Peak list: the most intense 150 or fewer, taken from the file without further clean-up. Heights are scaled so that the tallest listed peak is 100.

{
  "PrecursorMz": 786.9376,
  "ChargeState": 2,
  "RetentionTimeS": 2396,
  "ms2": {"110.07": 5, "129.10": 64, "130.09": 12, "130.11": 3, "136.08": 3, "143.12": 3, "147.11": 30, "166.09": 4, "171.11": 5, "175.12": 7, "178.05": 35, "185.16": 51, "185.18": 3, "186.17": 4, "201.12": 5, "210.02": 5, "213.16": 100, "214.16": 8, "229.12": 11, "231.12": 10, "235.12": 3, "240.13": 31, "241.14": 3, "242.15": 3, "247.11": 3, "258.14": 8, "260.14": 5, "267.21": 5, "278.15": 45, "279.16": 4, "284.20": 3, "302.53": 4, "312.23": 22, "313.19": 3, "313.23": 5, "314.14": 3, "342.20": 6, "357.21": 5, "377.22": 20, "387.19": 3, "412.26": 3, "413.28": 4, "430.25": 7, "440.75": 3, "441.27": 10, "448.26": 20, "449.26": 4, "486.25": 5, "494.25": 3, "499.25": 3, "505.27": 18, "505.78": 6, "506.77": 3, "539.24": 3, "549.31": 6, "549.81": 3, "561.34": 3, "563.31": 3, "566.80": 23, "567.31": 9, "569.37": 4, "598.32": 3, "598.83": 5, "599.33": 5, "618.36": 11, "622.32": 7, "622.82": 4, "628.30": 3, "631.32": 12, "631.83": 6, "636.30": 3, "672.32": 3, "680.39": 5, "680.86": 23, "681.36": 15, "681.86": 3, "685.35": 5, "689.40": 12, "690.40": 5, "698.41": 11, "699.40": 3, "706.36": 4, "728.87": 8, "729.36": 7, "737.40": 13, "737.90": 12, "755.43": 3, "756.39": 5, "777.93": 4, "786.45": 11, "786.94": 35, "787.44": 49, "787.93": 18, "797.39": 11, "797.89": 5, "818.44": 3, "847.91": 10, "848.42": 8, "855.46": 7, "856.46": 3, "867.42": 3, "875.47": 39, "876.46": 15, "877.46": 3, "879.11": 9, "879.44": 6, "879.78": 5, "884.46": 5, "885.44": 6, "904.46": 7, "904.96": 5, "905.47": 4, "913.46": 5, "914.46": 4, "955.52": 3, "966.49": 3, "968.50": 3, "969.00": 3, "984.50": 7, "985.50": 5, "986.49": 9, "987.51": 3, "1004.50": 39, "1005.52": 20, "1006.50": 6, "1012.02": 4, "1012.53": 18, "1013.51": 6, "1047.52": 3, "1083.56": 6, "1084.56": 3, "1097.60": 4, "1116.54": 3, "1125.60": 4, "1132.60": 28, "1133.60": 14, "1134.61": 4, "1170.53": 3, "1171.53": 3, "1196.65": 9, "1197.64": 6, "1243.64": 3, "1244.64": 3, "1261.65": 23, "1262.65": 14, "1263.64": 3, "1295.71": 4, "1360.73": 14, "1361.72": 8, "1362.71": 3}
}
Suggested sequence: VLVEKEGEAGIAVMK
P(correct): 0.99
PTMs: none
Chemical formula: C69H121N17O22S
Monoisotopic mass: 1571.8593 Da
Order taken from the database: none
Assigned peaks: y1 at 147.11; y2 at 278.15; y3 at 377.22; y4 at 448.26; y5 at 561.34; y6 at 618.36; y7 at 689.40; y8 at 818.44; y9 at 875.47; y10 at 1004.50; y11 at 1132.60; y11 2+ at 566.80; y12 at 1261.65; y12 2+ at 631.32; y13 at 1360.73; y13 2+ at 680.86; y14 2+ at 737.40; b2 at 213.16; b3 at 312.23; b4 at 441.27; b5 at 569.37; b6 at 698.41; b7 at 755.43; b8 at 884.46; b9 at 955.52; b10 at 1012.53; b10 2+ at 506.77; b11 at 1125.60; b11 2+ at 563.31; b12 at 1196.65; b12 2+ at 598.83; b13 at 1295.71; y1-H2O at 129.10; y1-NH3 at 130.09; y2-H2O at 260.14; y10-H2O at 986.49; y10-NH3 2+ at 494.25; y12-H2O at 1243.64; y12-H2O 2+ at 622.32; b6-H2O at 680.39; a2 at 185.16; a4 at 413.28; precursor-H2O 2+ at 777.93; precursor 2+ at 786.94; internal GI-CO at 143.12; internal GI at 171.11; internal VE-CO at 201.12; internal VE at 229.12; internal EK-H2O at 240.13; internal AGI at 242.15; internal EK at 258.14; internal IAV at 284.20; internal AGIA at 313.19; internal LVE at 342.20; internal VEK at 357.21; internal VEKE at 486.25; y1-H2O 13C at 130.11; a2 13C at 186.17; b2 13C at 214.16; internal EK-H2O 13C at 241.14; y2 13C at 279.16; b3 13C at 313.23; y4 13C at 449.26; y11 2+ 13C at 567.31; y12-H2O 2+ 13C at 622.82; y12 2+ 13C at 631.83; y13 2+ 13C at 681.36; y13 2+ 13C2 at 681.86; y7 13C at 690.40; y14 2+ 13C at 737.90; precursor 2+ 13C at 787.44; y9 13C at 876.46; y10 13C at 1005.52; y11 13C at 1133.60; y11 13C2 at 1134.61; b12 13C at 1197.64; y12-H2O 13C at 1244.64; y12 13C at 1262.65; y12 13C2 at 1263.64

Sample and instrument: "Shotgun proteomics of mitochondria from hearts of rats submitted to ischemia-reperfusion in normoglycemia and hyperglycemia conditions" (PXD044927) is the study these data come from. The sample is from Rattus norvegicus. The sample: material: cardiac mitochondria; treatment: ex vivo ischemia-reperfusion; medium: hyperglycemic Krebs-Henseleit buffer. Digestion protease: trypsin. Instrument: Q Exactive HF.